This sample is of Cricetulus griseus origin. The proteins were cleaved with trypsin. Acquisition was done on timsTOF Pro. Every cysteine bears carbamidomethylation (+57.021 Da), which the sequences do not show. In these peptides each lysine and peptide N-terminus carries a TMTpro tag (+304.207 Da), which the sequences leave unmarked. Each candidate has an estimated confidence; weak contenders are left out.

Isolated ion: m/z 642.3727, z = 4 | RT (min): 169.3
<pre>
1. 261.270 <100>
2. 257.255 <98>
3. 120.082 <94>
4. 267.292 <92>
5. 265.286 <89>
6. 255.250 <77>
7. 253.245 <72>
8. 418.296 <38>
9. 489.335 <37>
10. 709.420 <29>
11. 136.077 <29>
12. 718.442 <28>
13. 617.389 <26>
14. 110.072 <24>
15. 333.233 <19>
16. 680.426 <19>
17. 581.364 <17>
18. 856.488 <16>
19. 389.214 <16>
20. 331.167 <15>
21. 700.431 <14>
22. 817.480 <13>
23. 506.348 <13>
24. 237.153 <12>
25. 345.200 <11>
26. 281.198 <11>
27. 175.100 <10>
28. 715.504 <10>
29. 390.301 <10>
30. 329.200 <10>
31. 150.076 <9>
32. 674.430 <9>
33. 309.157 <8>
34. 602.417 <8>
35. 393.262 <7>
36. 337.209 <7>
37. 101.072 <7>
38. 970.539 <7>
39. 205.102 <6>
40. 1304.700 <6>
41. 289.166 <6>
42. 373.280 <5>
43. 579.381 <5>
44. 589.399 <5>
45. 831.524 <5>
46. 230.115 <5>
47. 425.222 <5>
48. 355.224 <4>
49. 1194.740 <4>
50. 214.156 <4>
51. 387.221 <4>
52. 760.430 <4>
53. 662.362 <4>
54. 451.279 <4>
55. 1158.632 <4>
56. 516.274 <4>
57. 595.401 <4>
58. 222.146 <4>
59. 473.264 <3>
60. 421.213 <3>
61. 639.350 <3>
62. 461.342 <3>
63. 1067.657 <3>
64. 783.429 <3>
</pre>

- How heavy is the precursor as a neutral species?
  Take the m/z, subtract 1.00728, multiply what remains by 4, and you get 2565.462 Da.

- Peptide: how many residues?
  Length: 17 residues.

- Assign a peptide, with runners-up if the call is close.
  LAQTLATQLFQMVHTQK (confidence 99%)

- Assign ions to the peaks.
  120.08 imm(F), 418.30 b1, 489.34 b2, 718.44 b4, 617.39 b3, 110.07 imm(H), 680.43 y3, 700.43 b4-H2O, 817.48 y4, 390.30 a1, 101.07 imm(Q), 1304.70 y8-H2O, 579.38 y2, 589.40 a3, 831.52 b5, 387.22 int TLAT, 1158.63 y7-NH3, 461.34 a2

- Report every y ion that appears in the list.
  y2, y3 and y4.

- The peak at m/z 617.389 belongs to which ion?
  That's b3 at m/z 617.389, in other words the first 3 residues (LAQ), charge 1+.

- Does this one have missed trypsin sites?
  Zero missed sites.